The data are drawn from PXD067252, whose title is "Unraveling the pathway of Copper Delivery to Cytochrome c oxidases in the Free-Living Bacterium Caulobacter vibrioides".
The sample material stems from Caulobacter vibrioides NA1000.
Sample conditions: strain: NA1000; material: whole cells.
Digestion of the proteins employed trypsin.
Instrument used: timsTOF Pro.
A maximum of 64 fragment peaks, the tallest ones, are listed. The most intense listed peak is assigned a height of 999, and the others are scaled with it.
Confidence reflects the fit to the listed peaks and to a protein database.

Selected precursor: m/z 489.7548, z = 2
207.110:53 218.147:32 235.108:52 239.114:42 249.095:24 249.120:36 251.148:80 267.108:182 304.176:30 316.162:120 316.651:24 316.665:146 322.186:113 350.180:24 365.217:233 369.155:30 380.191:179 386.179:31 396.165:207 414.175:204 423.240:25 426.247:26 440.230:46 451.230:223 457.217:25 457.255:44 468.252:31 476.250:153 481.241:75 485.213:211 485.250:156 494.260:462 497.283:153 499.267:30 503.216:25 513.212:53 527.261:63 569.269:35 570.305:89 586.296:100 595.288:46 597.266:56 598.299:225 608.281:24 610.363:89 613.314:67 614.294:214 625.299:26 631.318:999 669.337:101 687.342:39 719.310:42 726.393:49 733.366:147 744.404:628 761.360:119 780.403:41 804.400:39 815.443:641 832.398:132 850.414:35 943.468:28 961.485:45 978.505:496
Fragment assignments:
218.147,y2 +AK
365.217,y3 +F
494.260,y4 +E
631.318,y5 +H
316.162,y5^2
744.404,y6 +I
815.443,y7 +A
235.108,b2 +YA
485.250,b4 +IH
614.294,b5 +E
761.360,b6 +F
832.398,b7 +A
476.250,y4-H2O
613.314,y5-H2O
726.393,y6-H2O
207.110,a2
457.255,a4
586.296,a5
733.366,a6
804.400,a7
481.241,parent-NH3^2
978.505,parent
239.114,internal-HE-CO
251.148,internal-IH
267.108,internal-HE
322.186,internal-AIH
380.191,internal-IHE
396.165,internal-HEF-H2O
414.175,internal-HEF
451.230,internal-AIHE
485.213,internal-HEFA
527.261,internal-IHEF
Candidate sequences: {"YAIHEFAK": "99%"}
Molecular formula: C47H67N11O12 | Theoretical neutral mass: 977.4971 Da | Precursor error: -2.1 ppm | Bond coverage: 7 of 7